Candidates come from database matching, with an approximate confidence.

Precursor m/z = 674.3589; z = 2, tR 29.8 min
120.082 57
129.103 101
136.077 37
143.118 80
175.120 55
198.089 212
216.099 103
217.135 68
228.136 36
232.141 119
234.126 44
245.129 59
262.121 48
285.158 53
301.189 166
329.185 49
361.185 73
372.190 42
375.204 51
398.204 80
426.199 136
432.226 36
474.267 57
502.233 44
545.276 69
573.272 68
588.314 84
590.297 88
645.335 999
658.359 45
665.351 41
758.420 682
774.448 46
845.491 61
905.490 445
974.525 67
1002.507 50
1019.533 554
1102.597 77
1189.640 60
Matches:
  ASGLNFIGNIEGR 99%
Mods: none
Formula: C58H94N18O19
Calculated mass: 1346.6943 Da
Precursor mass error: +6.7 ppm
Backbone bonds with an ion: 11 of 12
Organism: Acididesulfobacillus acetoxydans
Precursor neutral mass: 1346.703 Da
Residues the ladder does not order: A1-S2
Fragment annotation: y1 (175.120), y2 (232.141), y3 (361.185), y4 (474.267), y5 (588.314), y6 (645.335), y7 (758.420), y8 (905.490), y9 (1019.533), y11 (1189.640), b3 (216.099), b4 (329.185), b6 (590.297), y9-NH3 (1002.507), b3-H2O (198.089), b5-NH3 (426.199), b6-NH3 (573.272), a4 (301.189), prec-H2O++ (665.351), internal-LN (228.136), internal-NF-CO (234.126), internal-NF (262.121), internal-GLN (285.158), internal-SGLN (372.190), internal-LNF (375.204), internal-GLNF (432.226), Imm-F (120.082)

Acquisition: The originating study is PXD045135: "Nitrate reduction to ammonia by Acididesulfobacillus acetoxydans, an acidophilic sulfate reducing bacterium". Source species: Acididesulfobacillus acetoxydans. Conditions of this sample: strain: DSM 29876; material: cells; medium: anoxic basal medium with glycerol and yeast extract; time: mid-exponential phase; treatment: nitrate as electron acceptor (20 mM nitrate). The peptides come from proteins digested with trypsin. The measurements used Orbitrap Exploris 480 as the mass spectrometer and HCD for fragmentation.